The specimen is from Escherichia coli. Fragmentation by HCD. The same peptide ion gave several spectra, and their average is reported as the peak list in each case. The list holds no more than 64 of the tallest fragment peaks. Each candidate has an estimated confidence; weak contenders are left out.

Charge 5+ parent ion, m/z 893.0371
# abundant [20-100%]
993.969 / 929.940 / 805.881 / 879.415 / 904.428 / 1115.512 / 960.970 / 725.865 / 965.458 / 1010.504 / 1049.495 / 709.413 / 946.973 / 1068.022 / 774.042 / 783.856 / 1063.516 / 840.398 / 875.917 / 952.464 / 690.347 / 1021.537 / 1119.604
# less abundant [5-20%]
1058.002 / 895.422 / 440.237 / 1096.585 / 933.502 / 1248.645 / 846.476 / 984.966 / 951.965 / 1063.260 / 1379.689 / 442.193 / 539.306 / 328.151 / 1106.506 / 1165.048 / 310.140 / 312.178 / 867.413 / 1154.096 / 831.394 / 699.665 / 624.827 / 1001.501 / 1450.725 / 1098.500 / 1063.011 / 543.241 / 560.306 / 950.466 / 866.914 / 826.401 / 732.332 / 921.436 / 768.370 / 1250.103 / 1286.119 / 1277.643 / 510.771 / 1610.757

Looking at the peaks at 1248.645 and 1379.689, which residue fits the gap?
It works out to 131.044, which fits methionine (M) (residue mass 131.040).

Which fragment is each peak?
int. PTE-H2O at 310.140; y2 at 312.178; int. PTE at 328.151; y3 at 440.237; int. PTEN at 442.193; y9²⁺ at 510.771; y4 at 539.306; int. PTENT at 543.241; y10²⁺ at 560.306; y11²⁺ at 624.827; y12²⁺ at 690.347; y6 at 709.413; y13²⁺ at 725.865; y14²⁺ at 805.881; y7 at 846.476; y15²⁺ at 879.415; y16²⁺ at 929.940; y8 at 933.502; y17²⁺ at 965.458; y18-H2O²⁺ at 984.966; y18²⁺ at 993.969; b20-H2O²⁺ at 1001.501; b20²⁺ at 1010.504; y19²⁺ at 1058.002; y20-H2O²⁺ at 1106.506; y20²⁺ at 1115.512; y10 at 1119.604; y21²⁺ at 1165.048; y11 at 1248.645; y23²⁺ at 1250.103; y12 at 1379.689; y13 at 1450.725; y14 at 1610.757

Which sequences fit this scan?
VIPTENTTGSAVDVQHELAGLVDQGATFC[+57.0215]AMEVSSHGLVQHR
Confidence in the match: 99%

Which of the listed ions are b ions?
b20.

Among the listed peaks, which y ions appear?
y2, y3, y4, y6, y7, y8, y9, y10, y11, y12, y13, y14, y15, y16, y17, y18, y19, y20, y21 and y23.

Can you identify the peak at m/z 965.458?
The peak at m/z 965.458 is assigned to y17²⁺, which represents the last 17 residues (ATFCAMEVSSHGLVQHR), charge 2+.

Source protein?
UDP-N-acetylmuramoyl-L-alanyl-D-glutamate--2,6-diaminopimelate ligase (murE, P22188), residues 152 to 193.